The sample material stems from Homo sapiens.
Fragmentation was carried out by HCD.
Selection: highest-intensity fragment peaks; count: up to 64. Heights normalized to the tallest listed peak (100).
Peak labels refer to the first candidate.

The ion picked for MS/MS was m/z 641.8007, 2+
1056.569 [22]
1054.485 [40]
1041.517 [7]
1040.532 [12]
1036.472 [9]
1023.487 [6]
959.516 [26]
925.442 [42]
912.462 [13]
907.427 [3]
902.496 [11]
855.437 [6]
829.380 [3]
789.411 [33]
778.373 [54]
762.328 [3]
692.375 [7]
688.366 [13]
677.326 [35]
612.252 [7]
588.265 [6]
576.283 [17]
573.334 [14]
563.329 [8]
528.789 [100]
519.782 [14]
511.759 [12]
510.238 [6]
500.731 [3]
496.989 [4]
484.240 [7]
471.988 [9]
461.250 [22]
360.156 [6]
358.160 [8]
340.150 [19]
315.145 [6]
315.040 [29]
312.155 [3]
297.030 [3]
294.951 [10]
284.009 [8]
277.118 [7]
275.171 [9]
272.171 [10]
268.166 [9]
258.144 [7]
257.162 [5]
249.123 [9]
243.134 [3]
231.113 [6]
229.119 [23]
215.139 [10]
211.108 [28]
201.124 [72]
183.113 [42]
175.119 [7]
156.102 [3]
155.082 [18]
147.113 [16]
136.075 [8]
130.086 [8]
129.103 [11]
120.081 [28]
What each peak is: 120.08 Imm-F, 129.10 y1-H2O, 130.09 y1-NH3, 147.11 y1, 201.12 a2, 211.11 b2-H2O, 229.12 b2, 231.11 int FT-H2O, 249.12 int FT, 257.16 y2-H2O, 258.14 y2-NH3, 275.17 y2, 277.12 int EF, 315.15 int WQ, 340.15 b3-H2O, 358.16 b3, 461.25 y3, 576.28 y4, 588.27 b5-H2O, 677.33 y5, 778.37 y6, 907.43 y7-H2O, 925.44 y7, 1036.47 y8-H2O, 1054.49 y8
Ranking:
  EVEFTTDWQK | very high
Chemical formula: C58H83N13O20
Share of listed intensity explained: 49%
Bond coverage: 8 of 9
Organism: Homo sapiens
Residues the ladder does not order: E1-V2